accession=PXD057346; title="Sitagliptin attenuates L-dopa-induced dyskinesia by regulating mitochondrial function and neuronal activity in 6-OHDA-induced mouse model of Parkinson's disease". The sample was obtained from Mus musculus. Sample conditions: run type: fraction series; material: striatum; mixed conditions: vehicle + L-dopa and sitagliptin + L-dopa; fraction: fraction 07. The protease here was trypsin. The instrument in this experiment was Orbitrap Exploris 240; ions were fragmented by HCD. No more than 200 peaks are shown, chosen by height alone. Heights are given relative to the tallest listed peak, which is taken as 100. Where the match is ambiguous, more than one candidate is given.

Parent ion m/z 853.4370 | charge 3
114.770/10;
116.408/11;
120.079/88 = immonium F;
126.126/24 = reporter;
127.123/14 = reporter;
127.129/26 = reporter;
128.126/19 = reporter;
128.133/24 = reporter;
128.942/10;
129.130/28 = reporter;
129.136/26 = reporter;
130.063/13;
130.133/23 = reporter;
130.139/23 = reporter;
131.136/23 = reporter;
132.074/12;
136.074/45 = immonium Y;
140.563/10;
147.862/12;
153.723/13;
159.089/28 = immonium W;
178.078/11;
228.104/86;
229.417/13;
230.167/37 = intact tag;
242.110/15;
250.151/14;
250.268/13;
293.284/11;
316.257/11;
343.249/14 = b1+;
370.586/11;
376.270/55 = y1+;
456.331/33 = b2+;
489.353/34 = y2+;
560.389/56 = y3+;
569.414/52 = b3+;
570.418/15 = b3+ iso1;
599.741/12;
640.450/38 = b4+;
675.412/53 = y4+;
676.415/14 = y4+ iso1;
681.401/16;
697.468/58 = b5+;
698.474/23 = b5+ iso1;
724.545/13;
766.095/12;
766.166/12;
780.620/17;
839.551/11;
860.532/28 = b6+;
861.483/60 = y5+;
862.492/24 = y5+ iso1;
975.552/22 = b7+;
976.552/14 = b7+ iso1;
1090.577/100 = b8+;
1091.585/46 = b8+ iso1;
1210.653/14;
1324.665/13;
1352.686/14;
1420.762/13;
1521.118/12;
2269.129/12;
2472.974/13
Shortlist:
  [TMT6plex]-LLLAGYDDFNC[Carbamidomethyl]SVWDALK[TMT6plex] (99%)
Chemical formula: C112[13C]8H182N24[15N]2O33S | Calculated mass: 2557.3292 Da | Mass error: -15.7 ppm | Matched intensity: 72% | Backbone bonds with an ion: 13 of 17 | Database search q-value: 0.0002 | From protein: Guanine nucleotide-binding protein subunit beta-4 (Gnb4, P29387) | Protein's organism: Mus musculus | Neutral mass: 2557.289 Da